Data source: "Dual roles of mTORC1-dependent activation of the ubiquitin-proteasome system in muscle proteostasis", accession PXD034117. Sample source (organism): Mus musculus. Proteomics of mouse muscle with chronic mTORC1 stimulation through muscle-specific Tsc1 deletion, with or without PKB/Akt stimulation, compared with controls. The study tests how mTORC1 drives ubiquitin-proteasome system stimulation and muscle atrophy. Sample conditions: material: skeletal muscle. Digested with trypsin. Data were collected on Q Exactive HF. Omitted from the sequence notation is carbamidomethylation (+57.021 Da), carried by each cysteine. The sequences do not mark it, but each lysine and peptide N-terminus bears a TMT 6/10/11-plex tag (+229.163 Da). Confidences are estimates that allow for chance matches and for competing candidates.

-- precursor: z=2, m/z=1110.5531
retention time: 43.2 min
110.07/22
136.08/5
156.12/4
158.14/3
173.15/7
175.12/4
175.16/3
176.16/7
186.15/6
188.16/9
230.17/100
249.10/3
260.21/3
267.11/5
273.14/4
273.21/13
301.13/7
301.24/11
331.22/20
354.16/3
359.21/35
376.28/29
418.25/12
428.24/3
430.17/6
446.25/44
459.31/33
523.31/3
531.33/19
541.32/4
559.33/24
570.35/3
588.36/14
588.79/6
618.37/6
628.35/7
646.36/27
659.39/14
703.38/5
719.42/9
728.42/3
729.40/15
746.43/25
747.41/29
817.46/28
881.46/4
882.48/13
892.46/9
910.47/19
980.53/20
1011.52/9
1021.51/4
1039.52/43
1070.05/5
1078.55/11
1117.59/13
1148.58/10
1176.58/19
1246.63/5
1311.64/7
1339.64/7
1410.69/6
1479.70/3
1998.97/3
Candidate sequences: {"ESLSTYEHYASAEM[Oxidation]K": "almost certain"}
Modified residues: oxidation on M14; Molecular formula: C91[13C]8H152N20[15N]2O33S; Calculated monoisotopic mass: 2219.0822 Da; Precursor error: +4.3 ppm; Cleavages seen: 12 of 14; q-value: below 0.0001; Protein: Titin (Ttn, A2ASS6); Protein's organism: Mus musculus; Precursor neutral mass: 2219.092 Da
Fragment ions:
110.07/22 [imm H]
136.08/5 [imm Y]
156.12/4 [?]
158.14/3 [?]
173.15/7 [?]
175.12/4 [?]
175.16/3 [?]
176.16/7 [?]
186.15/6 [?]
188.16/9 [?]
230.17/100 [tag ion]
249.10/3 [internal EH-18]
260.21/3 [?]
267.11/5 [internal EH]
273.14/4 [internal HY-28]
273.21/13 [?]
301.13/7 [internal HY]
301.24/11 [?]
331.22/20 [a1]
354.16/3 [?]
359.21/35 [b1]
376.28/29 [y1]
418.25/12 [a2]
428.24/3 [b2-18]
430.17/6 [internal YEH]
446.25/44 [b2]
459.31/33 [y2-64]
523.31/3 [y2]
531.33/19 [a3]
541.32/4 [b3-18]
559.33/24 [b3]
570.35/3 [?]
588.36/14 [y3-64]
588.79/6 [b8^2]
618.37/6 [a4]
628.35/7 [b4-18]
646.36/27 [b4]
659.39/14 [y4-64]
703.38/5 [?]
719.42/9 [a5]
728.42/3 [?]
729.40/15 [b5-18]
746.43/25 [y5-64]
747.41/29 [b5]
817.46/28 [y6-64]
881.46/4 [y6]
882.48/13 [a6]
892.46/9 [b6-18]
910.47/19 [b6]
980.53/20 [y7-64]
1011.52/9 [a7]
1021.51/4 [b7-18]
1039.52/43 [b7]
1070.05/5 [?]
1078.55/11 [parent-64^2]
1117.59/13 [y8-64]
1148.58/10 [a8]
1176.58/19 [b8]
1246.63/5 [y9-64]
1311.64/7 [a9]
1339.64/7 [b9]
1410.69/6 [b10]
1479.70/3 [b11-18]
1998.97/3 [?]